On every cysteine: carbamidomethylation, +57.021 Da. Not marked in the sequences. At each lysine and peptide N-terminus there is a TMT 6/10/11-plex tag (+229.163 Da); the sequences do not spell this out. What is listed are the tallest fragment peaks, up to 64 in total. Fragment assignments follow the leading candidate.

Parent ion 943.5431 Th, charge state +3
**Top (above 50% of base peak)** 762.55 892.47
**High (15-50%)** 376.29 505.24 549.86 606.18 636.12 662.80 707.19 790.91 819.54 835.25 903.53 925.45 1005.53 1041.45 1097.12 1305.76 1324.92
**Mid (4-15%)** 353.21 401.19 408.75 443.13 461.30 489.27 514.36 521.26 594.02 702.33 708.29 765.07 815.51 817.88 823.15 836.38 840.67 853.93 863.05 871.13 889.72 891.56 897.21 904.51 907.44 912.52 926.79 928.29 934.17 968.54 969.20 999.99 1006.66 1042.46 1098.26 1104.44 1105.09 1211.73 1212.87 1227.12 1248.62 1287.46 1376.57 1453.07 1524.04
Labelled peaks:
376.29 → y1+
505.24 → y2+
636.12 → y3+
707.19 → y4+
835.25 → y5+
892.47 → y6+
1005.53 → y7+
1104.44 → y8+
1248.62 → y10+
1305.76 → y11+
1376.57 → y12+
443.13 → b3+
514.36 → b4+
702.33 → b6+
815.51 → b7+
1041.45 → b9+
549.86 → b10++
1211.73 → b11+
1324.92 → b12+
662.80 → b12++
1453.07 → b13+
1524.04 → b14+
762.55 → b14++
790.91 → b15++
819.54 → b16++
863.05 → b17++
912.52 → b18++
969.20 → b19++
1097.12 → b22++
1227.12 → b24++
853.93 → b17-H2O++
903.53 → b18-H2O++
708.29 → y4+ M+1
836.38 → y5+ M+1
1006.66 → y7+ M+1
1042.46 → b9+ M+1
1212.87 → b11+ M+1
Sequence: AAAAGMLLLGLLQAGGSVLGQAMEK
Estimated confidence: 99%
Modifications: only the fixed ones; Precursor error: +0.2 ppm; Intensity explained: 77%; Source protein: Lanosterol 14-alpha demethylase (CYP51A1, Q16850); Protein's organism: Homo sapiens; Measured neutral mass: 2827.607 Da

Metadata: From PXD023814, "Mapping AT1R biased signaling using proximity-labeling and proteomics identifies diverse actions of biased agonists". The sample analysed here came from Homo sapiens. Peptides were generated by digestion with trypsin. Fragmentation was done with CID. The fragment scans are low resolution (about ±0.5 m/z).